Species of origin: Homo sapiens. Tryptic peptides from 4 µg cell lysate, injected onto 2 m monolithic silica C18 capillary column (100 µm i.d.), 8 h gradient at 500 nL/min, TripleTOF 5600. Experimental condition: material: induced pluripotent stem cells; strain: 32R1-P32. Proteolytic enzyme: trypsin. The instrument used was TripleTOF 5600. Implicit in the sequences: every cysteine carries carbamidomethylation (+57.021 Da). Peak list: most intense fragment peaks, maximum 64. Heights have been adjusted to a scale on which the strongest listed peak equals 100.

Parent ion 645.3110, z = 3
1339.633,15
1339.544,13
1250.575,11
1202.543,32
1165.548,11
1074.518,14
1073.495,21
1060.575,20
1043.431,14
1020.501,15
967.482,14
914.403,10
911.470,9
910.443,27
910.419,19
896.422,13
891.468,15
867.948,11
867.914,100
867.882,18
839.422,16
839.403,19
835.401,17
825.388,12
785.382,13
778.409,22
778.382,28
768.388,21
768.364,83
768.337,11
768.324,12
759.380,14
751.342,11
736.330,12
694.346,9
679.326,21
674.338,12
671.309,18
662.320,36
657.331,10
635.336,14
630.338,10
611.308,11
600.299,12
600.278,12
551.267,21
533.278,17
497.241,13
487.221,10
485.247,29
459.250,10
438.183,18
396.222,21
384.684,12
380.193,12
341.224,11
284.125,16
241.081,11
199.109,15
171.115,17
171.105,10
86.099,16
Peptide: KNEDLGQEEIVQLCMK
Assignment confidence: 99%
Calculated monoisotopic mass: 1932.9285 Da; Precursor mass error: -9.0 ppm; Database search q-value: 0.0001; Source protein: Glutamine and serine-rich protein 1 (QSER1, Q2KHR3); Residues: 1696-1711; Observed mass: 1932.911 Da
Peak annotations:
1339.633,15 = ?
1339.544,13 = ?
1250.575,11 = ?
1202.543,32 = ?
1165.548,11 = ?
1074.518,14 = ?
1073.495,21 = ?
1060.575,20 = ?
1043.431,14 = ?
1020.501,15 = ?
967.482,14 = ?
914.403,10 = b8
911.470,9 = ?
910.443,27 = ?
910.419,19 = ?
896.422,13 = b8-H2O
891.468,15 = y7
867.948,11 = ?
867.914,100 = ?
867.882,18 = ?
839.422,16 = ?
839.403,19 = ?
835.401,17 = ?
825.388,12 = ?
785.382,13 = b7
778.409,22 = ?
778.382,28 = y6
768.388,21 = ?
768.364,83 = b7-NH3
768.337,11 = ?
768.324,12 = ?
759.380,14 = ?
751.342,11 = ?
736.330,12 = ?
694.346,9 = ?
679.326,21 = y5
674.338,12 = ?
671.309,18 = ?
662.320,36 = ?
657.331,10 = b6
635.336,14 = ?
630.338,10 = ?
611.308,11 = ?
600.299,12 = b5
600.278,12 = ?
551.267,21 = y4
533.278,17 = ?
497.241,13 = ?
487.221,10 = b4
485.247,29 = ?
459.250,10 = ?
438.183,18 = y3
396.222,21 = ?
384.684,12 = b7-NH3 2+
380.193,12 = ?
341.224,11 = ?
284.125,16 = ?
241.081,11 = ?
199.109,15 = ?
171.115,17 = ?
171.105,10 = ?
86.099,16 = Imm-L/I
Likely interfering peptide: TPPGLQHEYAAPADYFR, charge 3, m/z 644.98; its peaks: 199.109 -> b2 | 485.247 -> y3 | 600.278 -> y4 | 671.309 -> y5 | 839.403 -> y7 | 910.443 -> y8 | 1202.543 -> y10